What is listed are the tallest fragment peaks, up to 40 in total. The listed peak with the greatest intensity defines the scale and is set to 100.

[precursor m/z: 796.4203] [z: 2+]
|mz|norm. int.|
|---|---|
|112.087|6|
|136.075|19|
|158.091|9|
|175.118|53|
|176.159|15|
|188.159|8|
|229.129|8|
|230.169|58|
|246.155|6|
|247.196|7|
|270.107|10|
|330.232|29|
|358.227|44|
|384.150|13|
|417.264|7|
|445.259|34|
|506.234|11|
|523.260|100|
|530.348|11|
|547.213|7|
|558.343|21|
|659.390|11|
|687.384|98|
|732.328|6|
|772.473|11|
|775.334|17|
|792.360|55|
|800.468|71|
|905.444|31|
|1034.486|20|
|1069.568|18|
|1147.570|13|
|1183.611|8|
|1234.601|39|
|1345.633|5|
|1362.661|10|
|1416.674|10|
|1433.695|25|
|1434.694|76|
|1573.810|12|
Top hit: (tmt)-QSIEIPGDNYAR - 99%
Mods: a TMT 6/10/11-plex tag on the N-terminus
Chemical formula: C66[13C]4H111N18[15N]O23
Theoretical neutral mass: 1590.8205 Da
Bonds covered: 9 of 11
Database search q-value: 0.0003
Protein: Long-chain-fatty-acid--CoA ligase (NEMVEDRAFT_v1g239941, A7RQC0)
Organism: Nematostella vectensis
Precursor neutral mass: 1590.826 Da
Residues the ladder does not order: P6-D8
Annotated peaks: 175.118 y1+; 246.155 y2+; 523.260 y4+; 792.360 y7+; 905.444 y8+; 1034.486 y9+; 1147.570 y10+; 1234.601 y11+; 358.227 b1+; 445.259 b2+; 558.343 b3+; 687.384 b4+; 800.468 b5+; 1069.568 b8+; 1183.611 b9+; 158.091 y1-NH3+; 229.129 y2-NH3+; 506.234 y4-NH3+; 775.334 y7-NH3+; 330.232 a1+; 417.264 a2+; 530.348 a3+; 659.390 a4+; 772.473 a5+; 270.107 internal PGD; 384.150 internal PGDN; 547.213 internal PGDNY; 112.087 immonium R-NH3; 136.075 immonium Y; 230.169 intact tag

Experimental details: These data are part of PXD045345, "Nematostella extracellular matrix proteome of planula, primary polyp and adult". The specimen is from Nematostella vectensis. The sample: material: decellularized mesoglea (extracellular matrix). For digestion, trypsin was used. These spectra were measured on Q Exactive.